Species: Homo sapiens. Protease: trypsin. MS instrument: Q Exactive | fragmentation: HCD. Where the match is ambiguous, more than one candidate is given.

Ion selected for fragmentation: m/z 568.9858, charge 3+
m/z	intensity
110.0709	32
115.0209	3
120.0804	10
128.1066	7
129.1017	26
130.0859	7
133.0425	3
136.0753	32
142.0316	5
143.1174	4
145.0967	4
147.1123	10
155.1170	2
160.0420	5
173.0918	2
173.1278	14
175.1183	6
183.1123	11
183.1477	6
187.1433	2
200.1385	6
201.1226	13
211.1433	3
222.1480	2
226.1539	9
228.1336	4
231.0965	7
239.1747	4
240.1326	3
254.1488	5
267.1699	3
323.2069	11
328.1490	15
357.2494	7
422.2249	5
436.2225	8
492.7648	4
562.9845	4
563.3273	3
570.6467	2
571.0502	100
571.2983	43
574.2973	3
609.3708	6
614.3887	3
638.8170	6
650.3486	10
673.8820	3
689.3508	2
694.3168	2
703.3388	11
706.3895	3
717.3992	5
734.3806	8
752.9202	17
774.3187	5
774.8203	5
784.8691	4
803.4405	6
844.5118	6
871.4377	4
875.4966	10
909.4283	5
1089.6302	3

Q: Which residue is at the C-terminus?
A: D, that is, aspartate.

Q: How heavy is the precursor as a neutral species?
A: Subtract 1.00728 from the m/z and multiply the result by 3: 1703.936 Da.

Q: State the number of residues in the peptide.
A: 17 amino acid residues.

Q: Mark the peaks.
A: y2 (231.0965), y3 (328.1490), y6 (650.3486), y8 (875.4966), y10 (1089.6302), y13^2 (673.8820), y14^2 (717.3992), y15^2 (752.9202), y16^2 (803.4405), b2 (201.1226), b2-H2O (183.1123), b3-H2O (254.1488), a2 (173.1278), precursor-H2O^3 (562.9845), internal-PKP (323.2069)

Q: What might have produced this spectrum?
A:
- VTASSGITIPKPPKPPD [99%]

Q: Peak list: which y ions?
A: y2, y3, y6, y8, y10, y13, y14, y15 and y16.

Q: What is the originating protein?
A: SWI/SNF-related matrix-associated actin-dependent regulator of chromatin subfamily E member 1 (SMARCE1, Q969G3), residues 51 to 67.

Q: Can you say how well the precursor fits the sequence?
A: The m/z calculates to 568.9892, so the error is -6.0 ppm.

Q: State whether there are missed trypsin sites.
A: Missed sites: 0.